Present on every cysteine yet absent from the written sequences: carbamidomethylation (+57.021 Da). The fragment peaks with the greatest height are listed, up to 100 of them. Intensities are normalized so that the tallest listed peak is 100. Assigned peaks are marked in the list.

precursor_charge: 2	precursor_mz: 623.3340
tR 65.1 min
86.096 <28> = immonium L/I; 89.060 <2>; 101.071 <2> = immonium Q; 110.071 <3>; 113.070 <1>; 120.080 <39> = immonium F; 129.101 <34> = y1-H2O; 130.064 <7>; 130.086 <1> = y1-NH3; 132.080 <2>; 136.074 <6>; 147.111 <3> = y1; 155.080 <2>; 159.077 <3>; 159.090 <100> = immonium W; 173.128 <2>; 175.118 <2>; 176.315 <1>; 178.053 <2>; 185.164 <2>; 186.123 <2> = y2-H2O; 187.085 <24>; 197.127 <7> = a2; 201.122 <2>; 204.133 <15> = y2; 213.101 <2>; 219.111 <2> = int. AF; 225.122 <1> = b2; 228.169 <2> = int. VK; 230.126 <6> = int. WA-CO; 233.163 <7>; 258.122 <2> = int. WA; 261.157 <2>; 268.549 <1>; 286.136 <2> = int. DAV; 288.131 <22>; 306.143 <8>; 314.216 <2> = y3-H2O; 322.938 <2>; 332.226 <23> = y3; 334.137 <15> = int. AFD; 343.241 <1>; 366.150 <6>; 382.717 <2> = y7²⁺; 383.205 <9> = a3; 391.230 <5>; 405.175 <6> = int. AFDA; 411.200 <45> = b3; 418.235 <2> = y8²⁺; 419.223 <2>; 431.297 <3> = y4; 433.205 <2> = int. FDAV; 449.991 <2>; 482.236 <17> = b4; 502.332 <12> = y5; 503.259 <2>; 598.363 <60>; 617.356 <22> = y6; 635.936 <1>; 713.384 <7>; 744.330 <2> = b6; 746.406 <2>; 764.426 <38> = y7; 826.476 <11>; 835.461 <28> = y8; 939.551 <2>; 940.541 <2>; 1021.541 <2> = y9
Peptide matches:
#1 [Gln->pyro-Glu]-QLWAFDAVKGK - 99%
Modifications: cyclisation to pyroglutamate on the N-terminus; Formula: C60H88N14O15; Precursor error: -1.5 ppm; Organism: Homo sapiens; Precursor neutral mass: 1244.653 Da; Order not shown by the fragments: Q1-L2

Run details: Organism(s): Homo sapiens. Sample details: material: urine; method: MStern blot, Q Exactive, 75 min gradient, DDA. Fragmentation was done with HCD.